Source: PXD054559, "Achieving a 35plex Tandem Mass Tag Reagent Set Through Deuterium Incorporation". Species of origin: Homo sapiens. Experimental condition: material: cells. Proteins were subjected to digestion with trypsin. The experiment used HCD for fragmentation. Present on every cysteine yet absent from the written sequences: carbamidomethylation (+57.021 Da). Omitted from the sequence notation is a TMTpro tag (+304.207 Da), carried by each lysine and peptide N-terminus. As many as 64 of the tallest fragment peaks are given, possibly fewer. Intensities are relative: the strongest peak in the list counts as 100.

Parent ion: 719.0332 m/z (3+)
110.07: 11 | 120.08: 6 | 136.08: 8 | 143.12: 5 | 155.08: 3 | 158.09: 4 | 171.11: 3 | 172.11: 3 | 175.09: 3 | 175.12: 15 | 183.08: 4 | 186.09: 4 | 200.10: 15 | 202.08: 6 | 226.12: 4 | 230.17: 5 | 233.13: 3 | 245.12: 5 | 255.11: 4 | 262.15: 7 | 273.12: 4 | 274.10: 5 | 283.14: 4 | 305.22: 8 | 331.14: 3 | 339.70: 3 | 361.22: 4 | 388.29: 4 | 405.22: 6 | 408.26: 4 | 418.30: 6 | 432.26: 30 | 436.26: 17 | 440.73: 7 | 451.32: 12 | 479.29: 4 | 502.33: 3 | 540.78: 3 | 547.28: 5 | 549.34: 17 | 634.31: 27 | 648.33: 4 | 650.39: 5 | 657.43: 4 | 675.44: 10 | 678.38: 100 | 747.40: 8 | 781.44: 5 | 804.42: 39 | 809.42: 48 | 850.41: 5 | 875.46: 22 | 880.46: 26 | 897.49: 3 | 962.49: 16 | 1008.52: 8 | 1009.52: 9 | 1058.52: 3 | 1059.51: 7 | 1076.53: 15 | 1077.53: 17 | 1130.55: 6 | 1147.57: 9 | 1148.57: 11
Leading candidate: MLEMAQANSAGISDAVSR
Match confidence: very strong
Mods: only the fixed ones | Precursor mass error: +2.0 ppm | Matched intensity: 81% | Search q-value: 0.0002 | Precursor neutral mass: 2154.078 Da | Order not shown by the fragments: none
What each peak is: 143.12 [int(GI-CO)], 158.09 [y1-NH3], 171.11 [int(GI)], 172.11 [y3-H2O^2+], 175.12 [y1], 186.09 [int(AN)], 200.10 [int(AQ)], 202.08 [int(NS)], 245.12 [y2-NH3], 255.11 [int(ANS-H2O)], 262.15 [y2], 273.12 [int(ANS)], 274.10 [int(SDA)], 305.22 [cleaved tag], 331.14 [int(MAQ)], 361.22 [y3], 408.26 [a1], 432.26 [y4], 436.26 [b1], 547.28 [y5], 549.34 [b2], 634.31 [y6], 650.39 [a3], 678.38 [b3], 747.40 [y7], 804.42 [y8], 809.42 [b4], 875.46 [y9], 880.46 [b5], 962.49 [y10], 1008.52 [b6], 1009.52 [b6 M+1], 1058.52 [y11-H2O], 1059.51 [y11-NH3], 1076.53 [y11], 1077.53 [y11 M+1], 1130.55 [y12-NH3], 1147.57 [y12], 1148.57 [y12 M+1]